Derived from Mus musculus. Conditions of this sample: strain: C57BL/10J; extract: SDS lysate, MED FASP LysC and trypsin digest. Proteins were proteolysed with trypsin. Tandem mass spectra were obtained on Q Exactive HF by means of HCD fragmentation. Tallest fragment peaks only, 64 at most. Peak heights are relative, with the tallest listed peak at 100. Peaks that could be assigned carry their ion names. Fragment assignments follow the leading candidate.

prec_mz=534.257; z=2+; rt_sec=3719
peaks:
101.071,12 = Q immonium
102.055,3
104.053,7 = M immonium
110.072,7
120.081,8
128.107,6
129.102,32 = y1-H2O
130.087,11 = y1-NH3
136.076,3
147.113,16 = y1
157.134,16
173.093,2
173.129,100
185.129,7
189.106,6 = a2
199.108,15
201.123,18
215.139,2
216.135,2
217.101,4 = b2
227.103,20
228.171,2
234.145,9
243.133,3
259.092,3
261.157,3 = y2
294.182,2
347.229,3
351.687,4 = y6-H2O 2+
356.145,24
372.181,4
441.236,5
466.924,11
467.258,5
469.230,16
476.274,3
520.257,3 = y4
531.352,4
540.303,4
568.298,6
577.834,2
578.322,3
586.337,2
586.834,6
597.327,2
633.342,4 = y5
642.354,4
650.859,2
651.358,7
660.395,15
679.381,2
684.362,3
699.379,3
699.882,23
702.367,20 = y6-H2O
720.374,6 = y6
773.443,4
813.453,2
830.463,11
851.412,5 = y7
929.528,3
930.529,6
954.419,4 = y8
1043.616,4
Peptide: LCMSLMQNK [secure]
Modified residues: none
Calculated mass: 1066.4973 Da
Share of listed intensity explained: 24%
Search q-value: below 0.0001
From protein: 26S proteasome non-ATPase regulatory subunit 1 (Psmd1, Q3TXS7)
Protein positions: 183-191
Organism: Mus musculus
Precursor neutral mass: 1066.499 Da
Order not shown by the fragments: M6-Q7
Likely also present: TVPEELVKPEELSK (3+, m/z 533.30): b2 (201.123); y2 (234.145); y3 (347.229); y4 (476.274); y7 (830.463); y8 (929.528)